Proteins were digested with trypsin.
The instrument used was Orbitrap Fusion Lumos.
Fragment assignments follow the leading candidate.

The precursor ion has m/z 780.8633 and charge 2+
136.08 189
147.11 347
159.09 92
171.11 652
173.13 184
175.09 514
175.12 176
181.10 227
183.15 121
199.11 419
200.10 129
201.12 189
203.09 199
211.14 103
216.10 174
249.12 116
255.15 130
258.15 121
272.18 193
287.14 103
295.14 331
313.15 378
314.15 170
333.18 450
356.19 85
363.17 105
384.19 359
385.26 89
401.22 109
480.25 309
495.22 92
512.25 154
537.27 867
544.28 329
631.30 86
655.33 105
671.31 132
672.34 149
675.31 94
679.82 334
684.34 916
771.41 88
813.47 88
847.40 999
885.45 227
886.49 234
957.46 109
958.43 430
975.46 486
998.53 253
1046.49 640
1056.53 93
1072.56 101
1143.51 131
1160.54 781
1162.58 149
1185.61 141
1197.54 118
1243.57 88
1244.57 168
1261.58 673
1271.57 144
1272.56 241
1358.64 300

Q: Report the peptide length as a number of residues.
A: A total of 14 residues.

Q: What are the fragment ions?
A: 147.11 -> y1 +K, 333.18 -> y3 +GE, 480.25 -> y4 +F, 537.27 -> y5 +G, 684.34 -> y6 +F, 847.40 -> y7 +Y, 975.46 -> y8 +Q, 1046.49 -> y9 +A, 1160.54 -> y10 +N, 1261.58 -> y11 +T, 631.30 -> y11^2+, 1358.64 -> y12 +P, 679.82 -> y12^2+, 203.09 -> b2 +MA, 258.15 -> y2-H2O, 958.43 -> y8-NH3, 1143.51 -> y10-NH3, 1243.57 -> y11-H2O, 671.31 -> y12-NH3^2+, 175.09 -> a2, 171.11 -> internal PT-CO, 181.10 -> internal PT-H2O, 199.11 -> internal PT, 200.10 -> internal AQ, 216.10 -> internal TN, 287.14 -> internal TNA, 295.14 -> internal PTN-H2O, 313.15 -> internal PTN, 314.15 -> internal NAQ, 363.17 -> internal AQY, 384.19 -> internal APTN, 512.25 -> internal PTNAQ, 675.31 -> internal PTNAQY, 136.08 -> imm. Y

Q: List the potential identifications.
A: {"MAPTNAQYFGFGEK": 0.99}